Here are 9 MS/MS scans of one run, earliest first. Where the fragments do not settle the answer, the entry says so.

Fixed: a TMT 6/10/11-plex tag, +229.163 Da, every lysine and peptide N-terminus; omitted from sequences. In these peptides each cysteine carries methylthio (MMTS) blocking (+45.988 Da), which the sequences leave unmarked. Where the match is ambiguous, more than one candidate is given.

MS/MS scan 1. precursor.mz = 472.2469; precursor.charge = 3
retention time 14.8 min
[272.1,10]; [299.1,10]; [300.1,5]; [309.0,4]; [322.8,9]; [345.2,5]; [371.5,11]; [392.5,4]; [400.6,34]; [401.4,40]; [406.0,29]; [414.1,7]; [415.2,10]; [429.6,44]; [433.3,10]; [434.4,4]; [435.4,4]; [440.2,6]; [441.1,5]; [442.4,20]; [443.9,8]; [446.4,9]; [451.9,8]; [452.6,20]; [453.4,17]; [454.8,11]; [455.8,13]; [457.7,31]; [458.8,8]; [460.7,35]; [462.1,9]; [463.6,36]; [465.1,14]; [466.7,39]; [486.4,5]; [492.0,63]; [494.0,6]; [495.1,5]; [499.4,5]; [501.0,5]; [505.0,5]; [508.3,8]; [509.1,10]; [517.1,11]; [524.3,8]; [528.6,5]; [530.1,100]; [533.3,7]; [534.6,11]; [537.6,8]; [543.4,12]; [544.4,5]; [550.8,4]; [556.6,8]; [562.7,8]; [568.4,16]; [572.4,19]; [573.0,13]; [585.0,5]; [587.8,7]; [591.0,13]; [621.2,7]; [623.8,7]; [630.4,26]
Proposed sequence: REENQEQPR
Assignment confidence: fair
Also possible: none close
Peak identities:
| m/z | ion |
|---|---|
| 272.1 | y2 |
| 322.8 | b3++ |
| 443.9 | b5++ |
| 572.4 | b7++ |

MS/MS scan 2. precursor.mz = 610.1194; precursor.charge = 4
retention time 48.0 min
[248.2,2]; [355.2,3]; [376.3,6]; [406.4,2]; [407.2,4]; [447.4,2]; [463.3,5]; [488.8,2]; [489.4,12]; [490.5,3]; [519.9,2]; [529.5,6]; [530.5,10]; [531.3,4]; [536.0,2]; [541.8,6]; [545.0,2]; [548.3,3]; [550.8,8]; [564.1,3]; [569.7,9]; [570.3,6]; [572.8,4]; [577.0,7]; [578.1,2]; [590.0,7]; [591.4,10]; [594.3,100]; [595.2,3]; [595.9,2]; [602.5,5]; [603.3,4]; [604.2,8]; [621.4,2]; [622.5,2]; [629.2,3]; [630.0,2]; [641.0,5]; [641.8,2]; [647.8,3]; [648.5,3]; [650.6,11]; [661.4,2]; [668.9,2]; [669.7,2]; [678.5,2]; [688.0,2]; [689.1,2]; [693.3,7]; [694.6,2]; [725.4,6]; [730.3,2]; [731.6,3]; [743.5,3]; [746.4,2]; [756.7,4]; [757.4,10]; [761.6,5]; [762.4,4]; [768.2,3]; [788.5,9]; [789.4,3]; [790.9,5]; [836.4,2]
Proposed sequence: KLLQM[+15.9949]QPAQHGEIIK
Assignment confidence: firm
Also possible: none close
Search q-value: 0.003
Peak identities:
| m/z | ion |
|---|---|
| 376.3 | y1 |
| 489.4 | y2 |
| 490.5 | y2 iso1 |
| 569.7 | b11+++ |
| 650.6 | b13+++ |
| 731.6 | y4 |
| 757.4 | b9++ |
| 788.5 | y5 |
| 789.4 | y5 iso1 |

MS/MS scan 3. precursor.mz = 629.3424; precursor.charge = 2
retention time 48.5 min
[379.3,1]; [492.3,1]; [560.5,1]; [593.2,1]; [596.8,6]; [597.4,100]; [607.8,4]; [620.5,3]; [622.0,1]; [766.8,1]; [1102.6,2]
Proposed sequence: CITAM[+15.9949]AK
Assignment confidence: good
Also possible: none close
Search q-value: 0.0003; Protein match: Paxillin (PXN, P49023)
Peak identities:
| m/z | ion |
|---|---|
| 379.3 | b1 |
| 492.3 | b2 |
| 620.5 | prec-H2O++ |

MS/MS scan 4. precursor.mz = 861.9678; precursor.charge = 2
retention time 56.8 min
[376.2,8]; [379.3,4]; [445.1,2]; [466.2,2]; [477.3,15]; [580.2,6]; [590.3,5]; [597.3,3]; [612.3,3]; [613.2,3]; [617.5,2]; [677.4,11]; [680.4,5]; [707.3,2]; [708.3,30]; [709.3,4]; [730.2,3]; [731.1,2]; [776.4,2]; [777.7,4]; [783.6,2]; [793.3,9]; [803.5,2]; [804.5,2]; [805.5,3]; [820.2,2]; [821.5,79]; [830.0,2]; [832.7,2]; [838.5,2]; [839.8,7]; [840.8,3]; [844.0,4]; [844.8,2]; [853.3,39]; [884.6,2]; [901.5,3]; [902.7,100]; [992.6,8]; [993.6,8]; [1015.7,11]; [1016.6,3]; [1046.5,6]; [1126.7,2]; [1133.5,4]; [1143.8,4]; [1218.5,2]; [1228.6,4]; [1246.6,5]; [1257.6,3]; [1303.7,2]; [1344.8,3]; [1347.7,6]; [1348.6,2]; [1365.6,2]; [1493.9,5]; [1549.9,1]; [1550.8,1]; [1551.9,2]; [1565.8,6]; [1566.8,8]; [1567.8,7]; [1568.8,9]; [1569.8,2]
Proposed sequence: CSNQLPQSITK
Assignment confidence: firm
Also possible: none close
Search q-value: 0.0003; Protein match: Fibrillin-1 (FBN1, P35555)
Peak identities:
| m/z | ion |
|---|---|
| 376.2 | y1 |
| 379.3 | b1 |
| 466.2 | b2 |
| 477.3 | y2 |
| 580.2 | b3 |
| 590.3 | y3 |
| 677.4 | y4 |
| 708.3 | b4 |
| 709.3 | b4 iso1 |
| 793.3 | a5 |
| 803.5 | b5-H2O |
| 805.5 | y5 |
| 821.5 | b5 |
| 853.3 | prec-H2O++ |
| 884.6 | y6-H2O |
| 901.5 | b6-NH3 |
| 902.7 | y6 |
| 1015.7 | y7 |
| 1016.6 | y7 iso1 |
| 1046.5 | b7 |
| 1126.7 | y8-NH3 |
| 1133.5 | b8 |
| 1228.6 | b9-H2O |
| 1246.6 | b9 |
| 1257.6 | y9 |
| 1344.8 | y10 |
| 1347.7 | b10 |
| 1348.6 | b10 iso1 |

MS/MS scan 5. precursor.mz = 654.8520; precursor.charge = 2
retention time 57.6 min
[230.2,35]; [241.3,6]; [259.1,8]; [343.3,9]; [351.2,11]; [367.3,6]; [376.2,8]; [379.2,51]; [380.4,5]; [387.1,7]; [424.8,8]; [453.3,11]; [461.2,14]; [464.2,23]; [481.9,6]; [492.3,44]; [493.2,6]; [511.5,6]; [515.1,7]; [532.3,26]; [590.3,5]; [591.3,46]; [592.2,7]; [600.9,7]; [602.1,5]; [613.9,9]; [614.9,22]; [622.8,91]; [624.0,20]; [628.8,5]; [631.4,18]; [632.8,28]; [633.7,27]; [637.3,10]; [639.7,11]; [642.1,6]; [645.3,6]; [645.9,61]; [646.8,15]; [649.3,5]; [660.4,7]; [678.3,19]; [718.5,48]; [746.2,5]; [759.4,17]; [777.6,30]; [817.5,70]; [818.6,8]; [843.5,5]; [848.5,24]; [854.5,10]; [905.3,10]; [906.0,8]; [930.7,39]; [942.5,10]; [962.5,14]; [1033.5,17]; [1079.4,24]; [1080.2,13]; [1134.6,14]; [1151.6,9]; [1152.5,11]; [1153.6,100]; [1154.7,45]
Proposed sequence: CIVSVAGGATR
Assignment confidence: firm
Also possible: none close
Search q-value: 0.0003; Protein match: RUS family member 1 (RUSF1, Q96GQ5)
Peak identities:
| m/z | ion |
|---|---|
| 259.1 | y2-NH3 |
| 351.2 | a1 |
| 379.2 | b1 |
| 380.4 | b1 iso1 |
| 461.2 | y5 |
| 464.2 | a2 |
| 492.3 | b2 |
| 493.2 | b2 iso1 |
| 532.3 | y6 |
| 591.3 | b3 |
| 592.2 | b3 iso1 |
| 631.4 | y7 |
| 645.9 | prec-H2O++ |
| 660.4 | b4-H2O |
| 678.3 | b4 |
| 718.5 | y8 |
| 759.4 | b5-H2O |
| 817.5 | y9 |
| 818.6 | y9 iso1 |
| 848.5 | b6 |
| 930.7 | y10 |
| 962.5 | b8 |
| 1033.5 | b9 |
| 1134.6 | b10 |

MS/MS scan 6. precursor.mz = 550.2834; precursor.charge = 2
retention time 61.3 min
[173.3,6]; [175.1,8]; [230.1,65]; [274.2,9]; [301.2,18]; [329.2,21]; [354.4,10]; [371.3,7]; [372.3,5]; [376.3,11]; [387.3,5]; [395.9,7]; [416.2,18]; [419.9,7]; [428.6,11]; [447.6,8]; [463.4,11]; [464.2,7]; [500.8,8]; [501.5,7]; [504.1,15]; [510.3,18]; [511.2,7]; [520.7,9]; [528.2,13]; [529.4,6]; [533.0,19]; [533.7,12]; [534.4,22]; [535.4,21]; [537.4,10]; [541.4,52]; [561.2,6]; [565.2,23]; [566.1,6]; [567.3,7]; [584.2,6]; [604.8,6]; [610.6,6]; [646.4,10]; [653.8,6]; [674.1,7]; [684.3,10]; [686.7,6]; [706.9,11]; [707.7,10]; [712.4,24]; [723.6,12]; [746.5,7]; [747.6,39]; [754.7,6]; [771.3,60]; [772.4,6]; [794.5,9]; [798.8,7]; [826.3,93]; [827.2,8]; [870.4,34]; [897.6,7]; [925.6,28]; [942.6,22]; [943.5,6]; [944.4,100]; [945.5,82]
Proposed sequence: VSCFNVR
Assignment confidence: firm
Also possible: none close
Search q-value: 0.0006; Protein match: Integrin alpha-V (ITGAV, P06756)
Peak identities:
| m/z | ion |
|---|---|
| 175.1 | y1 |
| 274.2 | y2 |
| 301.2 | a1 |
| 329.2 | b1 |
| 371.3 | y3-NH3 |
| 416.2 | b2 |
| 537.4 | a3 |
| 541.4 | prec-H2O++ |
| 565.2 | b3 |
| 566.1 | b3 iso1 |
| 684.3 | y5 |
| 712.4 | b4 |
| 771.3 | y6 |
| 772.4 | y6 iso1 |
| 826.3 | b5 |
| 827.2 | b5 iso1 |
| 925.6 | b6 |

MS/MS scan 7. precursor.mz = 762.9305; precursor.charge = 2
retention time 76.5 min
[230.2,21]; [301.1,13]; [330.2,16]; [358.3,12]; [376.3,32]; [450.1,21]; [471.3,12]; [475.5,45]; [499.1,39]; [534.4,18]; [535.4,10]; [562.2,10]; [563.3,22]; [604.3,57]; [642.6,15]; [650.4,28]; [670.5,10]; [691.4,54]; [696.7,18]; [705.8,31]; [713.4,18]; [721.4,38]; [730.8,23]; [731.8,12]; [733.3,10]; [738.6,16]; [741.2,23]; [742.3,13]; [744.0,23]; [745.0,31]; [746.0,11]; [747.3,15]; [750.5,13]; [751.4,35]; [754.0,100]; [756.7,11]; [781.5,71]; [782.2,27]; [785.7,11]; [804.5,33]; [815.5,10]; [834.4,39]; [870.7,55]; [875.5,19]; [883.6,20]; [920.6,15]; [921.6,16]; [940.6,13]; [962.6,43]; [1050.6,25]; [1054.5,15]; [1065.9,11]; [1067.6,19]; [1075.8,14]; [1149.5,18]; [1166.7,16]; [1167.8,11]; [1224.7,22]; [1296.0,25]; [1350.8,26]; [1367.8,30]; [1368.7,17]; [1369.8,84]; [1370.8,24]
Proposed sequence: ACLSALSEVK
Assignment confidence: firm
Also possible: none close
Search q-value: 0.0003; Protein match: Phosphatidylinositol 4-kinase alpha (PI4KA, P42356)
Peak identities:
| m/z | ion |
|---|---|
| 301.1 | b1 |
| 358.3 | y1-H2O |
| 376.3 | y1 |
| 475.5 | y2 |
| 563.3 | b3 |
| 604.3 | y3 |
| 650.4 | b4 |
| 691.4 | y4 |
| 721.4 | b5 |
| 754.0 | prec-H2O++ |
| 804.5 | y5 |
| 834.4 | b6 |
| 875.5 | y6 |
| 921.6 | b7 |
| 962.6 | y7 |
| 1050.6 | b8 |
| 1075.8 | y8 |
| 1149.5 | b9 |
| 1224.7 | y9 |

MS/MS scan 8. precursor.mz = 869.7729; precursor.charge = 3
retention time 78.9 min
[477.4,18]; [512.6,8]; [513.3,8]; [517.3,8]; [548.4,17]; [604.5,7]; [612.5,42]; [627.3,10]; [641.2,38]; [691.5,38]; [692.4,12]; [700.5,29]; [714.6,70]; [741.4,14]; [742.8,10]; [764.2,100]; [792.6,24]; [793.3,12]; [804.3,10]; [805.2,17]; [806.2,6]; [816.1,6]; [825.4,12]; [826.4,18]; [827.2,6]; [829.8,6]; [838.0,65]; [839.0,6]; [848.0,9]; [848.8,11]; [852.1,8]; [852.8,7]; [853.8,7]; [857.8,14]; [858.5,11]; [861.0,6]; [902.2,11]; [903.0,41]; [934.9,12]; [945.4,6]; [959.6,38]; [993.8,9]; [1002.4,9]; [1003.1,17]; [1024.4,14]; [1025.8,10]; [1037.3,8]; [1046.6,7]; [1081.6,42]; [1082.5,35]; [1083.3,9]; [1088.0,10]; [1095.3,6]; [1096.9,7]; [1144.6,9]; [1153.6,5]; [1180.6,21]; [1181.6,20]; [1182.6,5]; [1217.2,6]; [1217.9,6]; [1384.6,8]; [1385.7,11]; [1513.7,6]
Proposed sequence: FLHNPDAAQGFVGCALSSTIQR
Assignment confidence: firm
Also possible: none close
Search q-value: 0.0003; Protein match: Methanethiol oxidase (SELENBP1, Q13228)
Peak identities:
| m/z | ion |
|---|---|
| 477.4 | b6++ |
| 512.6 | b7++ or y9++ |
| 517.3 | y4 |
| 548.4 | b8++ |
| 604.5 | y5 |
| 612.5 | b9++ |
| 627.3 | b3 |
| 641.2 | b10++ |
| 691.5 | y6 |
| 692.4 | y6 iso1 |
| 714.6 | b11++ |
| 741.4 | b4 |
| 764.2 | b12++ |
| 792.6 | y15++ or b13++ |
| 804.3 | y7 |
| 857.8 | b14-H2O++ |
| 902.2 | b15++ |
| 1002.4 | b17++ |
| 1024.4 | y9 or b7 |
| 1081.6 | y10 |
| 1082.5 | y10 iso1 |
| 1153.6 | b20++ |
| 1180.6 | y11 |
| 1217.2 | b21++ |
| 1384.6 | y13 |

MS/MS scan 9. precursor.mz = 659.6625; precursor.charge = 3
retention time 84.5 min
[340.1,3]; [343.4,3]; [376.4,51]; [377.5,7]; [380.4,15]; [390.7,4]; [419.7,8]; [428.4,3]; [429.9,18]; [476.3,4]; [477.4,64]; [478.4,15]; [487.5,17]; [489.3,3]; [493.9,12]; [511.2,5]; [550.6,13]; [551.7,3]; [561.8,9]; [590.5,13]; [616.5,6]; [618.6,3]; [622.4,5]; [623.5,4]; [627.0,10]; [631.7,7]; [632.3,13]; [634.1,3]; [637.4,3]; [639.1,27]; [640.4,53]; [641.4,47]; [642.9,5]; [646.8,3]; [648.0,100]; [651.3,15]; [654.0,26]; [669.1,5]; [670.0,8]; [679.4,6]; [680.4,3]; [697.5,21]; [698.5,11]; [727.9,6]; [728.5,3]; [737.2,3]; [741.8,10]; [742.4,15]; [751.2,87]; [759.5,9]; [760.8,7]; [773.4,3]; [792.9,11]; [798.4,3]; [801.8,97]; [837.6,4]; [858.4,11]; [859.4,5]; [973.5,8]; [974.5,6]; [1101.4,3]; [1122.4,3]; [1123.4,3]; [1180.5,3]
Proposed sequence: LPACVVDCGTGYTK
Assignment confidence: firm
Also possible: none close
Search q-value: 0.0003; Protein match: Actin-related protein 3 (ACTR3, P61158)
Peak identities:
| m/z | ion |
|---|---|
| 343.4 | b1 |
| 376.4 | y1 |
| 377.5 | y1 iso1 |
| 380.4 | b5++ |
| 428.4 | y6++ |
| 429.9 | b6++ |
| 477.4 | y2 |
| 478.4 | y2 iso1 |
| 487.5 | b7++ |
| 493.9 | y7-H2O++ |
| 561.8 | b8++ |
| 590.5 | b9++ |
| 622.4 | y3-H2O |
| 640.4 | y3 |
| 654.0 | prec-H2O+++ |
| 679.4 | y4-H2O |
| 680.4 | y4-H2O iso1 |
| 697.5 | y4 |
| 698.5 | y4 iso1 |
| 751.2 | b12++ |
| 759.5 | b5 |
| 798.4 | y5 |
| 801.8 | b13++ |
| 837.6 | y6-H2O |
| 858.4 | b6 |
| 859.4 | b6 iso1 |
| 973.5 | b7 |
| 974.5 | b7 iso1 |

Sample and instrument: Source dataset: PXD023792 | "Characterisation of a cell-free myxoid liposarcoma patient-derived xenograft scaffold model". The sample comes from Homo sapiens. Conditions of this sample: material: decellularised tumour scaffold; clinical group: myxoid liposarcoma. The digest was prepared with trypsin. Setup: Orbitrap Fusion, CID. Fragments were measured at unit resolution, so match them within 0.5 m/z.